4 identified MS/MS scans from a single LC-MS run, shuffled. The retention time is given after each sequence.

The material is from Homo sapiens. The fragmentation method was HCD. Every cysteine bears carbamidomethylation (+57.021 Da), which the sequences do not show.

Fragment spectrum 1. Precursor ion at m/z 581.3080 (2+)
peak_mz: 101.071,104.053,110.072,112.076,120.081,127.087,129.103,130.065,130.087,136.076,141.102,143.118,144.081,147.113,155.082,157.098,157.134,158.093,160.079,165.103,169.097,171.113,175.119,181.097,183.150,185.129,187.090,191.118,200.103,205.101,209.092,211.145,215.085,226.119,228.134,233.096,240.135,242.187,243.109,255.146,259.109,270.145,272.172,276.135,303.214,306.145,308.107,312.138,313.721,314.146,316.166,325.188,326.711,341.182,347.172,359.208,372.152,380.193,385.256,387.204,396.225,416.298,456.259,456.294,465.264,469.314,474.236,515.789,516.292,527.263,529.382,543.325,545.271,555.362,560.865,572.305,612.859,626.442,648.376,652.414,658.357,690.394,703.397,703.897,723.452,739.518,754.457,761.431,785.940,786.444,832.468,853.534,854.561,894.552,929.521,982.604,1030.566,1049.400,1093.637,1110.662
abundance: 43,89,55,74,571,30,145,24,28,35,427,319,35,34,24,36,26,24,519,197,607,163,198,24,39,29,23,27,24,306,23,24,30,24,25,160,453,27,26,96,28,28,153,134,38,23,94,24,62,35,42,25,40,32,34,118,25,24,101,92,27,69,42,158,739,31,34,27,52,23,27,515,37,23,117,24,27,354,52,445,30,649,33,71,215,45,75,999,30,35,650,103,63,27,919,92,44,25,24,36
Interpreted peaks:
  175.119 y1 +R
  272.172 y2 +P
  385.256 y3 +L
  456.294 y4 +A
  543.325 y5 +S
  690.394 y6 +F
  761.431 y7 +A
  832.468 y8 +A
  929.521 y9 +P
  465.264 y9 2+
  1030.566 y10 +T
  515.789 y10 2+
  233.096 b2 +MT
  158.093 y1-NH3
  255.146 y2-NH3
  456.259 y9-H2O 2+
  215.085 b2-H2O
  312.138 b3-H2O
  205.101 a2
  572.305 parent-H2O 2+
  141.102 PA-CO internal
  157.134 AL-CO internal
  169.097 PA internal
  183.150 LP-CO internal
  185.129 AL internal
  211.145 LP internal
  240.135 PAA internal
  270.145 TPA internal
  306.145 AFS internal
  341.182 TPAA internal
  387.204 PAAF internal
  474.236 PAAFS internal
  545.271 PAAFSA internal
  104.053 Imm-M
  120.081 Imm-F
ID: MTPAAFSALPR
Probability correct: 99%
Retention time: 58.3 min

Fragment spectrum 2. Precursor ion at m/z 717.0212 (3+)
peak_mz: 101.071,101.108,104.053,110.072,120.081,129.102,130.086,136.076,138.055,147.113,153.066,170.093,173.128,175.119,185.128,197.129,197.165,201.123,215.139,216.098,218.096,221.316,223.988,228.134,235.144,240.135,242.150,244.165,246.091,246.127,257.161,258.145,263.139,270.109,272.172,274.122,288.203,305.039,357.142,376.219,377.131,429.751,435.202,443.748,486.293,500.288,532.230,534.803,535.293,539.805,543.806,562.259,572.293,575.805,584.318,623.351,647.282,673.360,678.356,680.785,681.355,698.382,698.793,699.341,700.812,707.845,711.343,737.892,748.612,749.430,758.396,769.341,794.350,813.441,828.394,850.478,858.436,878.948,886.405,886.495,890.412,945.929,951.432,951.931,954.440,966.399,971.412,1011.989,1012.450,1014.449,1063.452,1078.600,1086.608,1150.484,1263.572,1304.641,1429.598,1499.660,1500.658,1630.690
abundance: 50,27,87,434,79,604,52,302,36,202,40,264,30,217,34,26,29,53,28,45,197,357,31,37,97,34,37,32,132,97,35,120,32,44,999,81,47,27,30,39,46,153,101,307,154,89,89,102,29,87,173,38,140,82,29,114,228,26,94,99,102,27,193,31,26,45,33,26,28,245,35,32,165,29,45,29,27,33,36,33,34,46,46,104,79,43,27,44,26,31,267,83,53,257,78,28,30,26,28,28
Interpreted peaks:
  147.113 y1 +K
  435.202 y3 +CQ
  647.282 y5 +PD
  794.350 y6 +F
  966.399 y8 +GD
  1063.452 y9 +P
  532.230 y9 2+
  1150.484 y10 +S
  1263.572 y11 +I
  700.812 y12 2+ +H
  769.341 y13 2+ +H
  890.412 y15 2+ +LE
  954.440 y16 2+ +Q
  749.430 b6
  886.495 b7 +H
  443.748 b7 2+
  500.288 b8 2+ +I
  1086.608 b9 +S
  543.806 b9 2+
  678.356 b12 2+ +PGD
  129.102 y1-H2O
  130.086 y1-NH3
  257.161 y2-H2O
  258.145 y2-NH3
  945.929 y16-NH3 2+
  534.803 b9-H2O 2+
  535.293 b9-NH3 2+
  101.108 a1
  711.343 parent-NH3 3+
  270.109 PGD internal
  357.142 SPGD internal
  101.071 Imm-Q
  110.072 Imm-H
  120.081 Imm-F
ID: KIQLEHHISPGDFPDCQK
Probability correct: 99%
Retention time: 42.5 min

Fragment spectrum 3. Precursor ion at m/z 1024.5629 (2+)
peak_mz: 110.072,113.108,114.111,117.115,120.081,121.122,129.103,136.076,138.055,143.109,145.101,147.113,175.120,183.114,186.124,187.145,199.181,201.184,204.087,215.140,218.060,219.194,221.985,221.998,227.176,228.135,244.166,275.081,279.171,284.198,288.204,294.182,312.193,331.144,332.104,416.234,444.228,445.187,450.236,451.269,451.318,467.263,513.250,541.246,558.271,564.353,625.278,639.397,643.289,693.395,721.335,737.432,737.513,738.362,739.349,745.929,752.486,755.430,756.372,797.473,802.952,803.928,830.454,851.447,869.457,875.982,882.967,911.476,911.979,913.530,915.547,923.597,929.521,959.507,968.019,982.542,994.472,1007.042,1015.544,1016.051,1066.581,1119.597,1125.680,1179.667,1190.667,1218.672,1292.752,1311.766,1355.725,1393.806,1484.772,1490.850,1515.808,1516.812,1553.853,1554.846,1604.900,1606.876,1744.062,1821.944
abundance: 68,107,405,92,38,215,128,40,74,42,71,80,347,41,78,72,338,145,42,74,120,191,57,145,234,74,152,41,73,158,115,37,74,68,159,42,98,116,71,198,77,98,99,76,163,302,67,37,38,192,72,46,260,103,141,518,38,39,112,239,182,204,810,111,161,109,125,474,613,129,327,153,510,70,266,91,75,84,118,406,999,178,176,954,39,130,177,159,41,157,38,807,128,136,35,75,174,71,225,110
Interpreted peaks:
  175.120 y1 +R
  288.204 y2 +I
  451.269 y3 +Y
  564.353 y4 +L
  693.395 y5 +E
  830.454 y6 +H
  929.521 y7 +V
  1066.581 y8 +H
  1179.667 y9 +L
  1292.752 y10 +I
  1393.806 y11 +T
  1490.850 y12 +P
  745.929 y12 2+
  1604.900 y13 +N
  802.952 y13 2+
  882.967 y14 2+ +C
  1821.944 y15 +G
  911.476 y15 2+
  968.019 y16 2+ +I
  227.176 b2 +II
  284.198 b3 +G
  444.228 b4 +C
  558.271 b5 +N
  756.372 b7 +PT
  869.457 b8 +I
  982.542 b9 +L
  1119.597 b10 +H
  1218.672 b11 +V
  1355.725 b12 +H
  1484.772 b13 +E
  959.507 y16-NH3 2+
  541.246 b5-NH3
  738.362 b7-H2O
  739.349 b7-NH3
  851.447 b8-H2O
  199.181 a2
  416.234 a4
  1190.667 a11
  1016.051 parent-NH3 2+
  187.145 TI-CO internal
  215.140 TI internal
  218.060 GC internal
  275.081 CN internal
  294.182 PTI-H2O internal
  312.193 PTI internal
  331.144 IGC internal
  332.104 GCN internal
  445.187 IGCN internal
  110.072 Imm-H
  136.076 Imm-Y
  911.979 y15 2+ isotope
ID: IIGCNPTILHVHELYIR
Probability correct: 99%
Retention time: 63.8 min

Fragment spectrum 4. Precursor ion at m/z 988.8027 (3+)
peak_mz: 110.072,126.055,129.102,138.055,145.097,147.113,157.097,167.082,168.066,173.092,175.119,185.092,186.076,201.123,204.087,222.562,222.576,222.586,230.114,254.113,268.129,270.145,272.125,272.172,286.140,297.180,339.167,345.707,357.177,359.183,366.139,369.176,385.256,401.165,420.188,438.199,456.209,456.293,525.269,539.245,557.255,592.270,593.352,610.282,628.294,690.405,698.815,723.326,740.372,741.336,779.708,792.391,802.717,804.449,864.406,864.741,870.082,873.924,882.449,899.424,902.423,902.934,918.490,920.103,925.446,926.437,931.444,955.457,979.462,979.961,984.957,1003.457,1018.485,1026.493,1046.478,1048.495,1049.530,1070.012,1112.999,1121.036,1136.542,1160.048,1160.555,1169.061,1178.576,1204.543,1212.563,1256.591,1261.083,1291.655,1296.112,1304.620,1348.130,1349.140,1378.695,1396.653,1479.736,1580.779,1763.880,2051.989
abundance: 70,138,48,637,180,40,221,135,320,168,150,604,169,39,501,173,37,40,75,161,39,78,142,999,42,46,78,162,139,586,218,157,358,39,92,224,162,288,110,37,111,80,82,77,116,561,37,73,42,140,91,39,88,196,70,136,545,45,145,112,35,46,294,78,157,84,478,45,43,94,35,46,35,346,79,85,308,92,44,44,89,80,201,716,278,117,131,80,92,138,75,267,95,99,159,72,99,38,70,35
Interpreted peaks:
  175.119 y1 +R
  272.172 y2 +P
  385.256 y3 +I
  456.293 y4 +A
  593.352 y5 +H
  297.180 y5 2+
  690.405 y6 +P
  345.707 y6 2+
  804.449 y7 +N
  918.490 y8 +N
  1049.530 y9 +M
  525.269 y9 2+
  1178.576 y10 +E
  1291.655 y11 +L
  1378.695 y12 +S
  1479.736 y13 +T
  740.372 y13 2+
  1580.779 y14 +T
  2051.989 y19
  1026.493 y19 2+
  1070.012 y20 2+ +S
  1169.061 y22 2+ +PT
  1304.620 y25 2+ +PSS
  1348.130 y26 2+ +S
  1396.653 y27 2+ +P
  931.444 y27 3+
  173.092 b2 +TA
  270.145 b3 +P
  357.177 b4 +S
  628.294 b7 +PSS
  1160.555 y10-H2O
  1160.048 y22-H2O 2+
  1296.112 y25-NH3 2+
  339.167 b4-H2O
  610.282 b7-H2O
  145.097 a2
  157.097 PS-CO internal
  167.082 PS-H2O internal
  185.092 PS internal
  201.123 SL internal
  254.113 SPS-H2O internal
  268.129 SPT-H2O internal
  272.125 SPS internal
  286.140 SPT internal
  369.176 PSPS internal
  401.165 PTSD internal
  456.209 PSPSS internal
  557.255 PSSPTS internal
  110.072 Imm-H
ID: TAPSPSSPTSPTSDATTSLEMNNPHAIPR
Probability correct: 99%
Retention time: 48.9 min